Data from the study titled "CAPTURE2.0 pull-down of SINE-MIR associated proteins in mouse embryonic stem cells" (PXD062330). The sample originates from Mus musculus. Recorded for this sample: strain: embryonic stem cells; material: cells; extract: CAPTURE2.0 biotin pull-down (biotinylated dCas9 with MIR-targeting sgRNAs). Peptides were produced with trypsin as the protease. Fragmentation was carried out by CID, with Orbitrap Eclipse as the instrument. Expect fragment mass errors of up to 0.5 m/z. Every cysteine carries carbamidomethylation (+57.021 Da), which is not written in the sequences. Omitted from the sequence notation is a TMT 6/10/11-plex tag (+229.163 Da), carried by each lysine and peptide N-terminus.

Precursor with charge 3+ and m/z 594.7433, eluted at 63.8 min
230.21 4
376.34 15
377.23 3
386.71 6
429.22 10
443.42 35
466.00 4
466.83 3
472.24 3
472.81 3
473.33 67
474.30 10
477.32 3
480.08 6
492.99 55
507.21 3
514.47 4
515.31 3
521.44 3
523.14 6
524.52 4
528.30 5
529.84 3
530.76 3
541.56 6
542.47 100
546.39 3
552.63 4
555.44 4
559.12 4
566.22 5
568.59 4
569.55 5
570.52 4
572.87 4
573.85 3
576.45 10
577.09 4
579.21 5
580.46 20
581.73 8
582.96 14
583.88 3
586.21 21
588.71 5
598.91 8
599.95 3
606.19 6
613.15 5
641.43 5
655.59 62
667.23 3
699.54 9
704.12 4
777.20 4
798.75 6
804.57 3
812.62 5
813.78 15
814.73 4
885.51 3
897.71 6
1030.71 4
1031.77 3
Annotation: {"y1": 376.34, "y2": 473.33, "y4": 699.54, "y5": 798.75, "y6": 897.71, "y8^2": 541.56, "b4^2": 443.42, "b5^2": 492.99, "b6^2": 542.47, "b8^2": 655.59, "b9^2": 704.12, "y1+i": 377.23, "y2+i": 474.30}
Suggested sequence: KNAIVVLIPK, 0.99
Modified residues: only the fixed ones; Molecular formula: C76[13C]12H155N16[15N]3O18; Calculated mass: 1781.2111 Da; Cleavages seen: 6 of 9; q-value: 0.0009; Observed mass: 1781.208 Da; Residues whose order the peaks leave open: K1-N2, A3-I4